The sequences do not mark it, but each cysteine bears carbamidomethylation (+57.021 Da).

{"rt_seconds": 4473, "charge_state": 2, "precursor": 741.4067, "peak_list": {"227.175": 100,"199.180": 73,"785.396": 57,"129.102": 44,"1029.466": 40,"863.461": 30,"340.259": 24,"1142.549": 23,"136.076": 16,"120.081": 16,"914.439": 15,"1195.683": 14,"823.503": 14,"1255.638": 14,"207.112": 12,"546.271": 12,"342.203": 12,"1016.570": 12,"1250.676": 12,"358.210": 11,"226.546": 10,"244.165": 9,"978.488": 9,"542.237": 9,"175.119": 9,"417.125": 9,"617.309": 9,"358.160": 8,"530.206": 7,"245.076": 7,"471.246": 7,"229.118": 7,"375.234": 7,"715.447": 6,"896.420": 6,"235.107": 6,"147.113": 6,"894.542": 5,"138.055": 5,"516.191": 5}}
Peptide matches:
1. LLLLDEPAAGMNPK (very high, 99%)
PTMs: none; Precursor mass error: +2.0 ppm; Share of listed intensity explained: 71%; Bond coverage: 10 of 13; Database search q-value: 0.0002; Protein match: Amino acid/amide ABC transporter ATP-binding protein 1, HAAT family (Ferpe_1494, H9UDH0); Precursor neutral mass: 1480.799 Da; Order not fixed by the main ion series: P7-A8, G10-M11
Peak assignments: 129.102 is y1-18 | 147.113 is y1 | 199.180 is a2 | 227.175 is b2 | 229.118 is internal LD | 244.165 is y2 | 245.076 is internal DE | 340.259 is b3 | 342.203 is internal LLD | 358.160 is internal LDE | 358.210 is y3 | 471.246 is internal LLDE | 542.237 is internal PAAGMN | 546.271 is y5 | 617.309 is y6 | 785.396 is y8 | 896.420 is y9-18 | 914.439 is y9 | 1029.466 is y10 | 1142.549 is y11 | 1255.638 is y12

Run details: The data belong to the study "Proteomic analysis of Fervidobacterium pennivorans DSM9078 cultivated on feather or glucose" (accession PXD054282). Species: Fervidobacterium pennivorans DSM 9078. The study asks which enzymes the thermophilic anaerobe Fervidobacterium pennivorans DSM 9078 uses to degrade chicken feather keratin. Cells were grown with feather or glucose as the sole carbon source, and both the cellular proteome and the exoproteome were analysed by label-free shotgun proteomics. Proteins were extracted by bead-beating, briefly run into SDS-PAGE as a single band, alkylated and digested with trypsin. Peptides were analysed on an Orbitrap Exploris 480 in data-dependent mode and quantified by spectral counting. Sample conditions: strain: DSM 9078; genome: CP003260. Protease for the digest: trypsin. The instrument used was Orbitrap Exploris 480.